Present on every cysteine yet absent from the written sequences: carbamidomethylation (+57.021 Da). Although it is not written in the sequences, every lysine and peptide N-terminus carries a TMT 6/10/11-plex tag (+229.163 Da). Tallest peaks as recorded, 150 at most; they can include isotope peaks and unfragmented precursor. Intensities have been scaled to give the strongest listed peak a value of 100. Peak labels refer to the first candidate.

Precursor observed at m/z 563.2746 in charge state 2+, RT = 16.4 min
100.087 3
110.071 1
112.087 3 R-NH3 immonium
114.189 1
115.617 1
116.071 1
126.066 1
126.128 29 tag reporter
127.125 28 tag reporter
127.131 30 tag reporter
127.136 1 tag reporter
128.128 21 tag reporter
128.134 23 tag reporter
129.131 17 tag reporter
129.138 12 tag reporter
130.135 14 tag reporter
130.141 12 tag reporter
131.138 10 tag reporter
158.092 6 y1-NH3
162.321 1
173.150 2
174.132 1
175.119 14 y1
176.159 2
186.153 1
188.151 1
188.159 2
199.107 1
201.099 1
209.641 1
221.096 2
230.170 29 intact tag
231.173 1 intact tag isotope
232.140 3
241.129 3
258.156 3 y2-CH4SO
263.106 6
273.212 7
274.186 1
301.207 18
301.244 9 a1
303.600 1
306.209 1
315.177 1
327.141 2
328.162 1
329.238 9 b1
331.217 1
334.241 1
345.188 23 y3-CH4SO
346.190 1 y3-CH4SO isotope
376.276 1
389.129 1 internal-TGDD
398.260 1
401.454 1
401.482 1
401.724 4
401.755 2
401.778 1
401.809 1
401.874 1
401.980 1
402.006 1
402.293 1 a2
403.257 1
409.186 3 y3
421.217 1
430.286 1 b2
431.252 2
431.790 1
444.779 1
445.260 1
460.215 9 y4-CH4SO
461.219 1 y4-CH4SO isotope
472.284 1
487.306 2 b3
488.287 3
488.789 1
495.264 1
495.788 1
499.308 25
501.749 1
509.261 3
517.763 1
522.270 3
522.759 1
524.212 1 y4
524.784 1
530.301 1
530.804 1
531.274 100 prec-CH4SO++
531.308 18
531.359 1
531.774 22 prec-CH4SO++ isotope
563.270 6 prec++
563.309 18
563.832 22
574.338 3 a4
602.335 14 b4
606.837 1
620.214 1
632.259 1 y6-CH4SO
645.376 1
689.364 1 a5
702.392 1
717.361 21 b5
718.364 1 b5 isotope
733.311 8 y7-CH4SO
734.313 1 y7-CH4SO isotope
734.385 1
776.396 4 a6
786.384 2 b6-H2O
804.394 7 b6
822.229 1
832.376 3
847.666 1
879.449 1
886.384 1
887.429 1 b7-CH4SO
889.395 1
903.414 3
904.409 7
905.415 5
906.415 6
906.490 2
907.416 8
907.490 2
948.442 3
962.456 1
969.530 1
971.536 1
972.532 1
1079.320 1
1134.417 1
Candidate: VTGDDSM(+15.99)R (99%)
Mods: oxidation on M7
Precursor error: +1.0 ppm
Protein match: Filamin A (Flna, A0A8I5ZV49)
Position in protein: 1952-1959
Measured neutral mass: 1124.535 Da
Order not fixed by the main ion series: none

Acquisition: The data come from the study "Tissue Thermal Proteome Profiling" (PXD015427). The sample under study is from Rattus norvegicus. Peptides were generated by digestion with trypsin. Note that the data were acquired on Q Exactive with HCD fragmentation.